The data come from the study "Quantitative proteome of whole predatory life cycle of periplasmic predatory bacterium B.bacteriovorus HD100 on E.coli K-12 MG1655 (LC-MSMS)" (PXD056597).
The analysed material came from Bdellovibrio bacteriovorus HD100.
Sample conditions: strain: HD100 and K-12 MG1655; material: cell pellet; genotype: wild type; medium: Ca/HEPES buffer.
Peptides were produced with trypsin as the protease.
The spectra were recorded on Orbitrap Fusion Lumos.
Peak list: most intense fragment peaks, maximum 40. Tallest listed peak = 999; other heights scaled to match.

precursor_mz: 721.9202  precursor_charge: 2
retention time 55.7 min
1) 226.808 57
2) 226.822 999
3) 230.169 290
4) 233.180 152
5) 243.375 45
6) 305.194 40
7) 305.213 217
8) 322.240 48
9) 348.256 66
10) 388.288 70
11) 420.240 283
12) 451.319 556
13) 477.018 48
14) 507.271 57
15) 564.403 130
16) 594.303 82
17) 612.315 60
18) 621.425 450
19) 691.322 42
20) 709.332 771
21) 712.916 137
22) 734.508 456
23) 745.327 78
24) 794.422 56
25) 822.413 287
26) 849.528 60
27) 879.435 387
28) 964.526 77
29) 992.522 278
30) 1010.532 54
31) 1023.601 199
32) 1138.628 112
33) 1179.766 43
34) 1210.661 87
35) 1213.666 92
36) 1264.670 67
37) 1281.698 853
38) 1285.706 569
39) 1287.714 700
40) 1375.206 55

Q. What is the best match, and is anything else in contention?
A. (tmtpro)-DSSDLGLK(tmtpro) [99%]

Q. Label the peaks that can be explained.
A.
m/z 451.32: y1
m/z 564.40: y2
m/z 621.43: y3
m/z 734.51: y4
m/z 849.53: y5
m/z 1023.60: y7
m/z 420.24: b1
m/z 507.27: b2
m/z 594.30: b3
m/z 709.33: b4
m/z 822.41: b5
m/z 879.44: b6
m/z 992.52: b7
m/z 691.32: b4-H2O
m/z 794.42: a5
m/z 964.53: a7
m/z 712.92: precursor-H2O²⁺
m/z 305.21: cleaved tag

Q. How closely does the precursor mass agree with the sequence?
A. Compared with the calculated m/z (721.9210), the error amounts to -1.0 ppm.